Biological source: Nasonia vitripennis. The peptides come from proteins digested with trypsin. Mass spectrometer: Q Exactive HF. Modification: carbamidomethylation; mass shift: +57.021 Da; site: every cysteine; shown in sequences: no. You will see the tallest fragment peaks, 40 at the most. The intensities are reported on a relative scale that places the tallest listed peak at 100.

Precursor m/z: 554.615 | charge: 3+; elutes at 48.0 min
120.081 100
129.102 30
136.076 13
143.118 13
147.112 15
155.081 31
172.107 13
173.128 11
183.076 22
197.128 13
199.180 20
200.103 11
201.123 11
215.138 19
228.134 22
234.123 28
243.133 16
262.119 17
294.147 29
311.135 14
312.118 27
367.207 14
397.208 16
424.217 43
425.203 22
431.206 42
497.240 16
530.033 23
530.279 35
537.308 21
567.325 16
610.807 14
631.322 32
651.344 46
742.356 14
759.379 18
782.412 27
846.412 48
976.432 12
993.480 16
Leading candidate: QAELINFSQTVHM(ox)K, probability 99%
Modifications: oxidation on M13
Annotation:
120.08  Imm-F
846.41  y7
651.34  b6-H2O
424.22  b4-H2O
431.21  y3
530.28  y4
631.32  y5
129.10  y1-H2O
294.15  y2
234.12  int NF-CO
782.41  y7-CH4SO
312.12  b3-NH3
228.13  int IN
425.20  b4-NH3
183.08  b2-NH3
215.14  int EL-CO
759.38  y6
262.12  int NF
497.24  y8 2+
243.13  int EL
993.48  y8
567.33  y5-CH4SO
147.11  y1
367.21  y3-CH4SO
742.36  y6-NH3
610.81  y10 2+
311.14  b3-H2O
172.11  a2
201.12  int TV
200.10  b2
173.13  int TV-CO